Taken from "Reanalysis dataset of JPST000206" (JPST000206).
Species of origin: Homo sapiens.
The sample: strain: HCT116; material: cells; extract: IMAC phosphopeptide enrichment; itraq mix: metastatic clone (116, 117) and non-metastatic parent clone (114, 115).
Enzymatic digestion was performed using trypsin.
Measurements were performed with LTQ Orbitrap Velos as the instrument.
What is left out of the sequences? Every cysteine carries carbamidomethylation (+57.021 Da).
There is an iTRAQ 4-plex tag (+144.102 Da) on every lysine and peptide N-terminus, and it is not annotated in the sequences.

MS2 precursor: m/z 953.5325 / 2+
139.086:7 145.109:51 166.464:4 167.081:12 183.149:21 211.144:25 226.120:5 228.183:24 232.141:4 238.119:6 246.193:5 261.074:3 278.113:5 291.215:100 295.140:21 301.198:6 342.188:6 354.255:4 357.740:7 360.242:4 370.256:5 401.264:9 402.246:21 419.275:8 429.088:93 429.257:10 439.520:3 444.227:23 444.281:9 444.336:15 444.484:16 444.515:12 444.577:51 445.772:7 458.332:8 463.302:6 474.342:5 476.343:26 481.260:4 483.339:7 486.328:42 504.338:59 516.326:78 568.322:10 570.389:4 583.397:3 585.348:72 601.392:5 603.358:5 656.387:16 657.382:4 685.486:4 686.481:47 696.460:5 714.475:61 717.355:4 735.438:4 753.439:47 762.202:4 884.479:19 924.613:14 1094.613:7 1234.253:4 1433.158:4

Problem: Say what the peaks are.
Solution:
145.109: cleaved tag
183.149: int(PI-CO)
211.144: int(PI)
226.120: int(PQ)
232.141: b1
291.215: y1
342.188: int(PIM)
370.256: int(KP)
401.264: y2-H2O
402.246: y2-NH3
419.275: y2
476.343: a2
483.339: int(KPI)
486.328: b2-H2O
504.338: b2
516.326: y3
585.348: y4-H3PO4
601.392: b3
656.387: y5-H3PO4
657.382: y5-H3PO4 isotope
686.481: a4
696.460: b4-H2O
714.475: b4
753.439: y6-H3PO4
884.479: y7-H3PO4
924.613: b6
1094.613: y9-H3PO4

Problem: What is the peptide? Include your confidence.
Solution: SKPIPIMPAS(+79.97)PQK
Reliability: very high, 99%
Also possible: nothing close

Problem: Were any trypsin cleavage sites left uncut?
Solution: No missed cleavages.

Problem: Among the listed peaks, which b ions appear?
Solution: b1, b2, b3, b4 and b6.

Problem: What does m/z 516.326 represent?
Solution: The m/z 516.326 peak is y3, meaning the last 3 residues (PQK), charge 1+.

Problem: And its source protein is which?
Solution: Dynamin-1-like protein (DNM1L, O00429), residues 607 to 619.